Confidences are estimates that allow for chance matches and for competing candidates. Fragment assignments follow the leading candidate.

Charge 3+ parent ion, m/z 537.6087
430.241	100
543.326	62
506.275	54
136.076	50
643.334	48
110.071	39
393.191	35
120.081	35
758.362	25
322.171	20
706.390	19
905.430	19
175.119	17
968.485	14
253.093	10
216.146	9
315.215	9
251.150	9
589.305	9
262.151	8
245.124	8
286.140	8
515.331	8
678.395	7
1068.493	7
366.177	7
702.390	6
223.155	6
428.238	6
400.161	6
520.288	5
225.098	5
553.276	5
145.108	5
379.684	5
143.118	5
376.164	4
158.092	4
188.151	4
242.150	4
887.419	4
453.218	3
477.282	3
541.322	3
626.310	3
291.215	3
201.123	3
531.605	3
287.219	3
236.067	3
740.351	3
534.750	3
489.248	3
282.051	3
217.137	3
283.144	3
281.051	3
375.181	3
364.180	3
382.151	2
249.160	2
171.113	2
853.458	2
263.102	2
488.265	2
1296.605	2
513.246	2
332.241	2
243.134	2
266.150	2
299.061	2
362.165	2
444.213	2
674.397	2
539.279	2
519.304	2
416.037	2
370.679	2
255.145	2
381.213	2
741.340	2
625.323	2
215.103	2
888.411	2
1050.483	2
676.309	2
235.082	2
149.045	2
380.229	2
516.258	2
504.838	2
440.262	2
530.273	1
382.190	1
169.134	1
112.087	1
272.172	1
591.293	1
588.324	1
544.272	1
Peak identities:
110.071,imm H
112.087,imm R-NH3
120.081,imm F
136.076,imm Y
145.108,intact tag
158.092,y1-NH3
175.119,y1
188.151,a1
215.103,internal VD
216.146,b1
223.155,internal HL-CO
225.098,internal DH-CO
245.124,y2-NH3
251.150,internal HL
253.093,internal DH
262.151,y2
263.102,internal FD
287.219,a2
315.215,b2
322.171,y5^2+
366.177,internal DHL
370.679,y6-H2O^2+
375.181,y3-H2O
376.164,y3-NH3
379.684,y6^2+
382.190,internal HLM
393.191,y3
400.161,internal FDH
430.241,b3
444.213,y7-H2O^2+
453.218,y7^2+
488.265,y4-H2O
489.248,y4-NH3
506.275,y4
513.246,internal FDHL
515.331,a4
531.605,prec-H2O^3+
534.750,y8^2+
543.326,b4
544.272,b8-H2O^2+
553.276,b8^2+
591.293,y9^2+
625.323,y5-H2O
626.310,y5-NH3
643.334,y5
678.395,a5
706.390,b5
740.351,y6-H2O
741.340,y6-NH3
758.362,y6
853.458,b6
887.419,y7-H2O
888.411,y7-NH3
905.430,y7
968.485,b7
1050.483,y8-H2O
1068.493,y8
1296.605,y10
Best candidate: (itraq4)-AVDLYFDHLMSR [99%]
Mods: an iTRAQ 4-plex tag on the N-terminus; Molecular formula: C70[13C]3H111N18[15N]O20S; Calculated mass: 1609.8044 Da; Precursor mass error: -0.1 ppm; Matched intensity: 86%; Cleavages seen: 11 of 11; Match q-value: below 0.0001; From protein: Beta-galactosidase (Glb1l2, A0A0R4J0L1); Species: Mus musculus

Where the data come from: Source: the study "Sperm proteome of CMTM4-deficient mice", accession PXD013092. This sample is of Mus musculus origin. Conditions of this sample: material: sperm; itraq mix: Cmtm4 knockout and wild type. The peptides result from digestion with trypsin. The measurements were made on Q Exactive.